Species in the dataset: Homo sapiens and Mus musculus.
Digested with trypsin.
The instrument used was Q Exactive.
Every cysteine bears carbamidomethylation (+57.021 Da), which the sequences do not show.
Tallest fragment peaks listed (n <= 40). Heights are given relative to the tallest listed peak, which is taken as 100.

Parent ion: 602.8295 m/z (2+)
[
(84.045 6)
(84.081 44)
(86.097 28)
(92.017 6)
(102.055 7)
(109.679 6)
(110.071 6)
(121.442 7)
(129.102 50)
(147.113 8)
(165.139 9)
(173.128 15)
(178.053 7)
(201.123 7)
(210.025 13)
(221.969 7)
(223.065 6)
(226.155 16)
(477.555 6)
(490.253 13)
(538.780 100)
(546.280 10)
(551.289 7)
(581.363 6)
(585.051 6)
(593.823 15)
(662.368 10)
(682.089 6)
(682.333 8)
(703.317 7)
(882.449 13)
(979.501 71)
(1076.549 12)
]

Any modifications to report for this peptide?
No reportable modification.

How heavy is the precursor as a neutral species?
1203.644 Da, where the mass equals 2 times (m/z − 1.00728).

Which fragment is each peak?
y4 551.29
y5 +M 682.33
y7 +SL 882.45
y8 +P 979.50
y8^2 490.25
y9 +P 1076.55
y9^2 538.78
b2 +KP 226.16
precursor-18^2 593.82
int SL-28 173.13
int SL 201.12
K-17 immonium 84.08
L/I immonium 86.10

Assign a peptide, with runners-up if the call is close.
KPPSLMYNVR
Estimated probability: 99%

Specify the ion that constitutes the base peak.
The peak at m/z 538.780 is y9^2: the last 9 residues (PPSLMYNVR), charge 2+.

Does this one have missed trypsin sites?
Zero.

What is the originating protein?
Nitric oxide-associated protein 1 (NOA1, Q8NC60, Homo sapiens), residues 681 to 690.

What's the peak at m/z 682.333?
Ion y5 is the peak at m/z 682.333: the last 5 residues (MYNVR), charge 1+.